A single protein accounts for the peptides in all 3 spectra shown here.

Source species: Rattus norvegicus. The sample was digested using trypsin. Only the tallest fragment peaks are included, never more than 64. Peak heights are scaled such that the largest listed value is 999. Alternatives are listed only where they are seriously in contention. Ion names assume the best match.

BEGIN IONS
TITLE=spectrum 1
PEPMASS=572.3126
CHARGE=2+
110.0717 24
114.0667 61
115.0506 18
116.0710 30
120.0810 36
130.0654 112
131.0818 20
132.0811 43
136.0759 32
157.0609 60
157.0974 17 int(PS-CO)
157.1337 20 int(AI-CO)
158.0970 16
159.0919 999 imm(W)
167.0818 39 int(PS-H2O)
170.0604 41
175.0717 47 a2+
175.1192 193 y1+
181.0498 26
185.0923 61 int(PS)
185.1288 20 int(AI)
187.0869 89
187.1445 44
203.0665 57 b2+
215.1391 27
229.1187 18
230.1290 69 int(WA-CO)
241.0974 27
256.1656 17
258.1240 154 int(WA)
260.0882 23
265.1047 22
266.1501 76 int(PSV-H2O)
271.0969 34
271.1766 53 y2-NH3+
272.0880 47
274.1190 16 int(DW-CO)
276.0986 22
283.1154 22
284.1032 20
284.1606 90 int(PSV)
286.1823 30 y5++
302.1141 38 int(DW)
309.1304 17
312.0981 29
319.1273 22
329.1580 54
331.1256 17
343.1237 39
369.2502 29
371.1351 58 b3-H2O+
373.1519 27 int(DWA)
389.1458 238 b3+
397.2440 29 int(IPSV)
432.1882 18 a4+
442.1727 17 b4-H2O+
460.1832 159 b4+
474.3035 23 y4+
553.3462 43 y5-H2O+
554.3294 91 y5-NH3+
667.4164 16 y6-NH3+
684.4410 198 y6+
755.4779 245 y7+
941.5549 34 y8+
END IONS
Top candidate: SDWAIPSVIR (firm, 99%)

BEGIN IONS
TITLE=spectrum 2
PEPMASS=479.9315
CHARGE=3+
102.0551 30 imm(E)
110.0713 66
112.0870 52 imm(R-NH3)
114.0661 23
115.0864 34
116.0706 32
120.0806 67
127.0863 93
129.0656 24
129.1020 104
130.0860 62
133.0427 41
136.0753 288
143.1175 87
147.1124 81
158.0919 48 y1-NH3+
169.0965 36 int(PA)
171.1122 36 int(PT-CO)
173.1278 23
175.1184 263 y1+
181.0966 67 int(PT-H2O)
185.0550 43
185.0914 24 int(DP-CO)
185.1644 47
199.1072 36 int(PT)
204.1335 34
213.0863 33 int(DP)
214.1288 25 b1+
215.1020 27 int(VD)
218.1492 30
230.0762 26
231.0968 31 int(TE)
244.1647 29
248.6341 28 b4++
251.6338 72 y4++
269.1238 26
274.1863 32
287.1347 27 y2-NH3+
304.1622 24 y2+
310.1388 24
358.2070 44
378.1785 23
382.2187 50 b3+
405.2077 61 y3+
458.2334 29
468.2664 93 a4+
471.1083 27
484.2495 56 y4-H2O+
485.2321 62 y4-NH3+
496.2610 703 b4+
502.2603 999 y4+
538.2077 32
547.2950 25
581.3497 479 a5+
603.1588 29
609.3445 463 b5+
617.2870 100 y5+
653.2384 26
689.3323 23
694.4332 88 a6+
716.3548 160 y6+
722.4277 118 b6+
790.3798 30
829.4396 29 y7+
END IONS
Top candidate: (cam)-RPANILVDPTER (good, 90%)

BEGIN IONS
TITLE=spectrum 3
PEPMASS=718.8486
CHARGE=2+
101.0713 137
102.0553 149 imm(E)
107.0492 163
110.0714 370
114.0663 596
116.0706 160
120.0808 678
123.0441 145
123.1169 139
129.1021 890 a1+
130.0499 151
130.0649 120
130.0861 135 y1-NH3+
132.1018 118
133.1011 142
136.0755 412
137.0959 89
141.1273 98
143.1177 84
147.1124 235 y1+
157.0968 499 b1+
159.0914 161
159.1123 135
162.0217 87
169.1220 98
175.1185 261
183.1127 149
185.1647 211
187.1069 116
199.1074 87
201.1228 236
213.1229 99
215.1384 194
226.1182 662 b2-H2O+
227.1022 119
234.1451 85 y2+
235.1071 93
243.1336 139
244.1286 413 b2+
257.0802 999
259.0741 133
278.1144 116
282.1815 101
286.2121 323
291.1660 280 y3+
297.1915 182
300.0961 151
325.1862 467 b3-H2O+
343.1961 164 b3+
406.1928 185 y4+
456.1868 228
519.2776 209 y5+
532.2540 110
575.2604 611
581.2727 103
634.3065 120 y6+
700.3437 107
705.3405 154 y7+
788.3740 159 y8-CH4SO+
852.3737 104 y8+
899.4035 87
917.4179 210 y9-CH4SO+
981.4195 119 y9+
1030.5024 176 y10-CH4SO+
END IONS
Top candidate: (carb)-LSVIEM(ox)ADLDGSK (good, 90%)

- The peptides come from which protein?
  Pro-epidermal growth factor (Egf, P07522).

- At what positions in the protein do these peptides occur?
  RPANILVDPTER (160-171), LSVIEMADLDGSK (665-677), SDWAIPSVIR (702-711).

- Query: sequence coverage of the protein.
  covered=35; length=1133 residues; coverage=3%